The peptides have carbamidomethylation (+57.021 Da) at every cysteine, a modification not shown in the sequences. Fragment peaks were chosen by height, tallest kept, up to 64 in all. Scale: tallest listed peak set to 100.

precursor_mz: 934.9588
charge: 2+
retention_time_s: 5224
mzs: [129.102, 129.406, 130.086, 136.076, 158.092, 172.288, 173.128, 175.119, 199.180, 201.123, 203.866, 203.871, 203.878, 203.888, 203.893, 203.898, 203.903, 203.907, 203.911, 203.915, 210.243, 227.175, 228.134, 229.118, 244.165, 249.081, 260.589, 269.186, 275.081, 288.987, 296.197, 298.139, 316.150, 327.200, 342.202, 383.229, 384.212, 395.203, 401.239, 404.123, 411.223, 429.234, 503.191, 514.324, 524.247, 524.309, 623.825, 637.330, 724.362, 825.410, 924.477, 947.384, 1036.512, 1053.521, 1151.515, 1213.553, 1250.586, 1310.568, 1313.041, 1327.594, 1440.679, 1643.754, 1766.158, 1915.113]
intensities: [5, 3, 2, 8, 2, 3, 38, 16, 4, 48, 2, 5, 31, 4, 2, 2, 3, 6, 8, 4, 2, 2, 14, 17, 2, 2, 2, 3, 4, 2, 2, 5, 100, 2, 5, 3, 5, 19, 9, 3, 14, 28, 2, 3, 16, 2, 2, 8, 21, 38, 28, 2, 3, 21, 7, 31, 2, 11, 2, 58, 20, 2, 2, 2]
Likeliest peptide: SLDLLNCEVTSIEGYR
Confidence in the match: almost certain
Not ruled out: none close
Chemical formula: C79H129N21O29S
Theoretical neutral mass: 1867.8986 Da
Precursor error: +2.4 ppm
Intensity explained: 79%
Bonds covered: 13 of 15
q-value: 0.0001
Precursor neutral mass: 1867.903 Da
Assignments: [(175.119, "y1"), (395.203, "y3"), (524.247, "y4"), (637.330, "y5"), (724.362, "y6"), (825.410, "y7"), (924.477, "y8"), (1053.521, "y9"), (1213.553, "y10"), (1327.594, "y11"), (1440.679, "y12"), (201.123, "b2"), (316.150, "b3"), (429.234, "b4"), (158.092, "y1-NH3"), (1310.568, "y11-NH3"), (298.139, "b3-H2O"), (411.223, "b4-H2O"), (524.309, "b5-H2O"), (173.128, "a2"), (401.239, "a4"), (199.180, "int. LL-CO"), (227.175, "int. LL"), (229.118, "int. LD"), (275.081, "int. NC"), (342.202, "int. LDL"), (404.123, "int. NCE"), (503.191, "int. NCEV"), (136.076, "imm Y")]
Apparently also in the isolation window: VQVMYVWIDGTGESMR (2+), giving b2 228.134, b3 327.200, y10 1151.515, y11 1250.586, y14 1643.754

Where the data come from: Digestion enzyme: trypsin. Acquired on Q Exactive.